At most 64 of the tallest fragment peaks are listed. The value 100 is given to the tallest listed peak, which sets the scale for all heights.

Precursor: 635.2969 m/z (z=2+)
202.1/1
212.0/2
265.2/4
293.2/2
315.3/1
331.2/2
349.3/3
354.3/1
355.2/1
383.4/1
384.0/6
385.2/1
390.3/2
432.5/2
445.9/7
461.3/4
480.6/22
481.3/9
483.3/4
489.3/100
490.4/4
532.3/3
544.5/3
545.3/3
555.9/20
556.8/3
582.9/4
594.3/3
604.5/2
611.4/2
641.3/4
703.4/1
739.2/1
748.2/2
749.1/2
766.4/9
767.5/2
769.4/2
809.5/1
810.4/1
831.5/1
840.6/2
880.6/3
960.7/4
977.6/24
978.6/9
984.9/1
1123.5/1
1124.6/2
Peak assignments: 461.3: y4; 532.3: y5; 766.4: y7; 384.0: y7 2+; 977.6: y9; 489.3: y9 2+; 293.2: b2; 641.3: b5; 1123.5: b10; 611.4: y6-H2O; 480.6: y9-H2O 2+; 265.2: a2; 767.5: y7 iso1; 978.6: y9 iso1
Sequence: YEPNHPAANEK, 99%
Theoretical neutral mass: 1268.5786 Da
Intensity explained: 65%
Bonds covered: 6 of 10
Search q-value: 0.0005
Order not fixed by the main ion series: Y1-E2, P3-N4, A8-E10

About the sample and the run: Protease: trypsin. MS used: LTQ Orbitrap Velos. Fragment tolerance: 0.5 m/z.